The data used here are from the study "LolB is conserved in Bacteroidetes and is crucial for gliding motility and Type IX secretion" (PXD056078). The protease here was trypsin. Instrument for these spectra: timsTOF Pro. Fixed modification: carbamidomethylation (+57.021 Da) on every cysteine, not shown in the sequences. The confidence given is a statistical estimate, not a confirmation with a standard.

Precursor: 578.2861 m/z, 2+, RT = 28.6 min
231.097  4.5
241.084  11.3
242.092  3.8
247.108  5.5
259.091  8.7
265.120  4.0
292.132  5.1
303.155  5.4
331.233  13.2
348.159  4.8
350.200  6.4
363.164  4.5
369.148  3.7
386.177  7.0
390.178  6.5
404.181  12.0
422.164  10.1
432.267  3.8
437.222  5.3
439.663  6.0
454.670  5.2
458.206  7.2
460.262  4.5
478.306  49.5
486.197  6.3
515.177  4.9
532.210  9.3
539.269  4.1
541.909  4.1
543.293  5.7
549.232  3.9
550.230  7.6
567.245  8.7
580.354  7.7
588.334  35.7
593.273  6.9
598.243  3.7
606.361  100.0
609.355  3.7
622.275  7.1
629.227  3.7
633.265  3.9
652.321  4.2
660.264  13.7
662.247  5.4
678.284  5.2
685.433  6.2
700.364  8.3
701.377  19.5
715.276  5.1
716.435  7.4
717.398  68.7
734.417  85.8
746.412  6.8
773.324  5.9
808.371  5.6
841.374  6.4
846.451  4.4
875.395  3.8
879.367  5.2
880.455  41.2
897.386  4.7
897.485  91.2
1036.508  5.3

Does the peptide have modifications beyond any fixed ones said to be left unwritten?
No reportable modification.

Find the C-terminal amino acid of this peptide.
Lysine (K).

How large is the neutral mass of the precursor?
Neutral mass = 2 × (m/z − 1.00728) = 1154.558 Da.

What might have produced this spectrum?
EEYQQFALK
ID confidence: 99%

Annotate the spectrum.
331.233 (y3), 478.306 (y4), 606.361 (y5), 734.417 (y6), 897.485 (y7), 259.091 (b2), 422.164 (b3), 678.284 (b5), 717.398 (y6-NH3), 880.455 (y7-NH3), 241.084 (b2-H2O), 532.210 (b4-H2O), 660.264 (b5-H2O), 879.367 (b7-NH3), 231.097 (a2), 292.132 (internal YQ), 549.232 (internal EYQQ)